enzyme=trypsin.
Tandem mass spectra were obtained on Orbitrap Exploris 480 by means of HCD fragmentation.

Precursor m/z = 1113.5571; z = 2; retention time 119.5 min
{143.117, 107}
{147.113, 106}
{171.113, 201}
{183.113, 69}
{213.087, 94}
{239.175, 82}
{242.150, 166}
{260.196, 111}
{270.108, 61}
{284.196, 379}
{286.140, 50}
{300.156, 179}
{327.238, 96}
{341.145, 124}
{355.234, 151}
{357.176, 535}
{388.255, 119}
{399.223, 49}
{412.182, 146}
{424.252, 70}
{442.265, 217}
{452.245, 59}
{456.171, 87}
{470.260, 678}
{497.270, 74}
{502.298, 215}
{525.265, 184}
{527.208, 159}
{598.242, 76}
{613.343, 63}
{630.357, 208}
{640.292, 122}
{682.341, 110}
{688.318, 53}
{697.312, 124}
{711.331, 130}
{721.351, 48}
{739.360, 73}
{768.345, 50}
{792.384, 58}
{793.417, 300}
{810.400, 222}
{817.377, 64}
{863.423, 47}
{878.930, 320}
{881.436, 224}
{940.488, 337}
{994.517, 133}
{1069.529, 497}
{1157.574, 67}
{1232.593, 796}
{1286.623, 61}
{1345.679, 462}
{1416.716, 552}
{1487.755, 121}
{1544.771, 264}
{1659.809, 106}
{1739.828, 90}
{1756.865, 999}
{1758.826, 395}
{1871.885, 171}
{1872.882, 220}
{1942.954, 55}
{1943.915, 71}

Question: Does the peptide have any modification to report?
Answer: No modification to report.

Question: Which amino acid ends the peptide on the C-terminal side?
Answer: Residue: lysine (K).

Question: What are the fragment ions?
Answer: 147.11 y_1, 260.20 y_2, 388.26 y_4, 502.30 y_5, 630.36 y_6, 793.42 y_7, 940.49 y_8, 1069.53 y_9, 1232.59 y_10, 1345.68 y_11, 1416.72 y_12, 1487.76 y_13, 1544.77 y_14, 1659.81 y_15, 1756.87 y_16, 878.93 y_16^2, 1871.89 y_17, 171.11 b_2, 284.20 b_3, 355.23 b_4, 470.26 b_5, 682.34 b_7, 739.36 b_8, 810.40 b_9, 881.44 b_10, 994.52 b_11, 1157.57 b_12, 1286.62 b_13, 1739.83 y_16-NH3, 452.25 b_5-H2O, 721.35 b_8-H2O, 792.38 b_9-H2O, 863.42 b_10-H2O, 143.12 a_2, 327.24 a_4, 442.27 a_5, 213.09 DP internal, 242.15 GIA internal, 270.11 PDG internal, 300.16 IAD internal, 341.15 PDGA internal, 357.18 GIAD internal, 412.18 PDGAA internal, 525.27 PDGAAL internal, 1872.88 y_17 13C

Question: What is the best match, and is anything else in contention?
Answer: IGIADPDGAALYEFYQNGALK [0.99]